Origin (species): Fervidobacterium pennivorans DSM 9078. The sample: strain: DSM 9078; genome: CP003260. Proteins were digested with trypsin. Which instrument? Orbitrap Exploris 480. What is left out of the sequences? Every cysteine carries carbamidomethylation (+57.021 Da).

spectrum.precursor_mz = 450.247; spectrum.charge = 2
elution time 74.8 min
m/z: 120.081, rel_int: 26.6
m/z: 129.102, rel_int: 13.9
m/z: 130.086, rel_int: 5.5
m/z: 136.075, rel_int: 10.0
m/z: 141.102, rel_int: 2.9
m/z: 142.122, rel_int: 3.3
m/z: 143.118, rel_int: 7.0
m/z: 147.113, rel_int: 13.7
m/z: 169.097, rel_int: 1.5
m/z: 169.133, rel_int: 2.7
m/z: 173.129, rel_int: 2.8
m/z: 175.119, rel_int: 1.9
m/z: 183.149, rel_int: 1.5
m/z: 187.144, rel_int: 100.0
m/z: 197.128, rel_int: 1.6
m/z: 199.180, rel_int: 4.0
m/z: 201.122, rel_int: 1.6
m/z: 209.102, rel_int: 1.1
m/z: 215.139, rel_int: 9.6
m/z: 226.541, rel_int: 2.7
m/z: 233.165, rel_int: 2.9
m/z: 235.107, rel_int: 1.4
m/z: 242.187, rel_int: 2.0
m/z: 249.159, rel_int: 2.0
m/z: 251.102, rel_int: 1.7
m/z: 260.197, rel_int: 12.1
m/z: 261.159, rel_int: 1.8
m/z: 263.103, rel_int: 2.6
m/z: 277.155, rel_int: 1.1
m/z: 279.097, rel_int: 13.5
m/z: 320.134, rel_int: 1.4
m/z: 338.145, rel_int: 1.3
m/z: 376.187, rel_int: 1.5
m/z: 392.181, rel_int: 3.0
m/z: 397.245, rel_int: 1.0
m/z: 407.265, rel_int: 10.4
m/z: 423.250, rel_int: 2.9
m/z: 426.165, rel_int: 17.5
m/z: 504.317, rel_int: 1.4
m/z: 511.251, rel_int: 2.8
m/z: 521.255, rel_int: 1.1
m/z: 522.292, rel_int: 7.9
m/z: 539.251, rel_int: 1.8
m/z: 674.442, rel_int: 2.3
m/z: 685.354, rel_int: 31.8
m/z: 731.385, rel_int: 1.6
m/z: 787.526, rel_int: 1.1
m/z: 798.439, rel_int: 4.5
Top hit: TLYDFLK (confidence 99%)
Calculated mass: 898.4800 Da
Matched intensity: 86%
Cleavages seen: 6 of 6
Protein match: ATP-binding protein (Ferpe_1580, H9UDQ1)
Position in protein: 259-265
Precursor neutral mass: 898.479 Da
Order taken from the database: none
Explained peaks: 120.08 is Imm-F, 129.10 is y(1)-H2O, 130.09 is y(1)-NH3, 136.08 is Imm-Y, 147.11 is y(1), 187.14 is a(2), 197.13 is b(2)-H2O, 215.14 is b(2), 233.17 is internal-FL-CO, 235.11 is internal-DF-CO, 242.19 is y(2)-H2O, 249.16 is internal-LY-CO, 251.10 is internal-YD-CO, 260.20 is y(2), 261.16 is internal-FL, 263.10 is internal-DF, 277.16 is internal-LY, 279.10 is internal-YD, 376.19 is internal-DFL, 392.18 is internal-LYD, 407.27 is y(3), 426.17 is internal-YDF, 522.29 is y(4), 539.25 is internal-LYDF, 685.35 is y(5), 798.44 is y(6)